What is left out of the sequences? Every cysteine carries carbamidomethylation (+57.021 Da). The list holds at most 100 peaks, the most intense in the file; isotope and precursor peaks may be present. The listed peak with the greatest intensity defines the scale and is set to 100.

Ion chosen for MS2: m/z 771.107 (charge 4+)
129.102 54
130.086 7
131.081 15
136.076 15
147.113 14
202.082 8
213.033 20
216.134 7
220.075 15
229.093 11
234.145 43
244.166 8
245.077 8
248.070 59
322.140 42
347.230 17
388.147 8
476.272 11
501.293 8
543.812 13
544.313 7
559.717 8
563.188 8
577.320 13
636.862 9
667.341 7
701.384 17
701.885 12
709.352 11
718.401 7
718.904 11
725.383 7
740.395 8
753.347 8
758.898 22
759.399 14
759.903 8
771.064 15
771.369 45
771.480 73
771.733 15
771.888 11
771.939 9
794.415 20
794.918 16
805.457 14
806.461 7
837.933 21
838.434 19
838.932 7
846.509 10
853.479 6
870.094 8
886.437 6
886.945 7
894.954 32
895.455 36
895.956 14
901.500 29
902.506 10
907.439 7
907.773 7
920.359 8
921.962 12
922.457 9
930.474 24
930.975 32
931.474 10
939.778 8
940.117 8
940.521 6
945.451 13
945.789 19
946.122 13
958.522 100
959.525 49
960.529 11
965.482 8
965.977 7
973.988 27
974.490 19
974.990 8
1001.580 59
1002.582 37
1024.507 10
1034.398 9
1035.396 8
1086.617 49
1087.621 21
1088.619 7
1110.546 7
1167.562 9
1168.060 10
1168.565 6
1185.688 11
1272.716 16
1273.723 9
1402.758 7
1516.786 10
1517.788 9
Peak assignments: y1-H2O = 129.102 | y1-NH3 = 130.086 | y1 = 147.113 | int NS = 202.082 | y2-H2O = 216.134 | a2 = 220.075 | int NN = 229.093 | y2 = 234.145 | int DE = 245.077 | b2 = 248.070 | y3 = 347.230 | int DGNT = 388.147 | y4 = 476.272 | y10++ = 543.812 | y10++ isotope = 544.313 | b11-NH3++ = 559.717 | b5 = 563.188 | y5 = 577.320 | y12++ = 636.862 | y13++ = 701.384 | y13++ isotope = 701.885 | y14++ = 758.898 | y14++ isotope = 759.399 | y14++ 2nd isotope = 759.903 | y15++ = 794.415 | y15++ isotope = 794.918 | y16++ = 837.933 | y16++ isotope = 838.434 | y16++ 2nd isotope = 838.932 | y17-NH3++ = 886.437 | y17-NH3++ isotope = 886.945 | y17++ = 894.954 | y17++ isotope = 895.455 | y17++ 2nd isotope = 895.956 | y8 = 901.500 | y8 isotope = 902.506 | y27+++ = 907.439 | y27+++ isotope = 907.773 | b9 = 920.359 | y18-NH3++ = 921.962 | y18-NH3++ isotope = 922.457 | y18++ = 930.474 | y18++ isotope = 930.975 | y18++ 2nd isotope = 931.474 | y28+++ = 945.451 | y28+++ isotope = 945.789 | y28+++ 2nd isotope = 946.122 | y9 = 958.522 | y9 isotope = 959.525 | y9 2nd isotope = 960.529 | y19-NH3++ = 965.482 | y19-NH3++ isotope = 965.977 | y19++ = 973.988 | y19++ isotope = 974.490 | y19++ 2nd isotope = 974.990 | y20++ = 1024.507 | b10 = 1034.398 | b10 isotope = 1035.396 | y10 = 1086.617 | y10 isotope = 1087.621 | y10 2nd isotope = 1088.619 | y23++ = 1167.562 | y23++ isotope = 1168.060 | y23++ 2nd isotope = 1168.565 | y11 = 1185.688 | y12 = 1272.716 | y12 isotope = 1273.723 | y14 = 1516.786 | y14 isotope = 1517.788
Best hit: SCNNSGKDGNTSANSADESVKGPNLTEISK (99%)
Mods: only the fixed ones
Explained intensity: 70%
Cleavages seen: 23 of 29
Organism: Borreliella burgdorferi
Observed mass: 3080.399 Da

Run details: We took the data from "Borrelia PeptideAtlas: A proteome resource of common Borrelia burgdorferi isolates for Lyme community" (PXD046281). Material from Borreliella burgdorferi was analysed. Conditions of this sample: run type: fraction series; strain: B31-5A4; extract: total proteome, high pH reversed-phase fractionation; fraction: fraction 10.